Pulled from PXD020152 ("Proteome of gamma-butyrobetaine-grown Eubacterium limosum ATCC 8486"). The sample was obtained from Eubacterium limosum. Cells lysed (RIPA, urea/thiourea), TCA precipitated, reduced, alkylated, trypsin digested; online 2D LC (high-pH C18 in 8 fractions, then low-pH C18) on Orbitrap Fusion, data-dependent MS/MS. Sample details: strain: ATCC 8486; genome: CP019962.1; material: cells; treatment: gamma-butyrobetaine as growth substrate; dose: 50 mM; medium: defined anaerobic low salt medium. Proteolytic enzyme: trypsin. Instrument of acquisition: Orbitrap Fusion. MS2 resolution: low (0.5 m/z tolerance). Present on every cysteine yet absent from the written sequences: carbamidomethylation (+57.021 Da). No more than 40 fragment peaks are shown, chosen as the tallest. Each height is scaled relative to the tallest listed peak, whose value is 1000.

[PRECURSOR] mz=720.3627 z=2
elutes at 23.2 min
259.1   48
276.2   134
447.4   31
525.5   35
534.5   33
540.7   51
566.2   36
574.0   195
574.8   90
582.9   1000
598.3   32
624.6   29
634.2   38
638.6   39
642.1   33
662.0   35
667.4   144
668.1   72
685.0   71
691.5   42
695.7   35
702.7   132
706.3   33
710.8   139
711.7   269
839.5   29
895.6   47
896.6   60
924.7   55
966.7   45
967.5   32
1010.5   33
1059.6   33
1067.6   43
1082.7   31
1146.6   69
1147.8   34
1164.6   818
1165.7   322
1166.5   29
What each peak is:
m/z 1067.6: y9
m/z 534.5: y9++
m/z 1164.6: y10
m/z 582.9: y10++
m/z 276.2: b2
m/z 1059.6: b9
m/z 259.1: b2-NH3
m/z 574.0: b10++ or y10-H2O++
m/z 711.7: prec-H2O++
m/z 1165.7: y10 iso1
Top hit: FQPTEDKVNSFK
Conf.: 90%
Modified residues: none | Molecular formula: C65H98N16O21 | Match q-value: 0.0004 | Order not fixed by the main ion series: F1-Q2, T4-N9, S10-K12